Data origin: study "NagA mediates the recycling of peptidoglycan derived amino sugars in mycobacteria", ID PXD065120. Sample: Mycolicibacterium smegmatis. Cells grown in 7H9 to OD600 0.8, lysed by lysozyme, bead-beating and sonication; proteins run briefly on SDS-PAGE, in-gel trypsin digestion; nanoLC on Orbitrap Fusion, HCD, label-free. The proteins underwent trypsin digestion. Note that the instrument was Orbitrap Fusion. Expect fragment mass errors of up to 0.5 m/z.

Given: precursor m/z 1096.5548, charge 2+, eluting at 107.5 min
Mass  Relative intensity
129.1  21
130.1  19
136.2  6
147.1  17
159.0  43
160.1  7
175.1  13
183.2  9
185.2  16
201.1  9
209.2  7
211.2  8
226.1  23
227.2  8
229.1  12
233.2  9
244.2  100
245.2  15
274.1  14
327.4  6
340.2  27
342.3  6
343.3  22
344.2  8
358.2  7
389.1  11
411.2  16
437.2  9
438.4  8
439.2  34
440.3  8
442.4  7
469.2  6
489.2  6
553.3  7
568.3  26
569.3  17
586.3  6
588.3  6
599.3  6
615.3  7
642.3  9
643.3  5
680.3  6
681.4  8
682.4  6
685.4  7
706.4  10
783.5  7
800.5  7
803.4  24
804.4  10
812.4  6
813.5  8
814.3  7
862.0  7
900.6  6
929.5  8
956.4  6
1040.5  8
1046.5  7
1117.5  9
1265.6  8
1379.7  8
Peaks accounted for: [(147.1, "y1+ +K"), (244.2, "y2+ +P"), (343.3, "y3+ +V"), (442.4, "y4+ +V"), (685.4, "y6+ +GW"), (813.5, "y7+ +Q"), (642.3, "y11++"), (211.2, "b2+ +(pyro)-QV"), (340.2, "b3+ +E"), (439.2, "b4+ +V"), (568.3, "b5+ +E"), (681.4, "b6+ +I"), (1046.5, "b9+ +IDH"), (1117.5, "b10+ +A"), (1379.7, "b12+ +FD"), (129.1, "y1-H2O+"), (226.1, "y2-H2O+"), (183.2, "a2+"), (411.2, "a4+"), (159.0, "Imm-W"), (440.3, "b4+ iso1")]
Top candidate: (pyro)-QVEVEIIDHAFDQGWVVPK
Conf.: 99%
Could also be: none in contention
PTMs: cyclisation to pyroglutamate on the N-terminus
Calculated mass: 2191.0950 Da
Precursor mass error: +0.0 ppm
Intensity explained: 52%
Cleavages seen: 14 of 18
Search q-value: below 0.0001
Order taken from the database: Q1-V2, I7-D8, F11-D12, G14-W15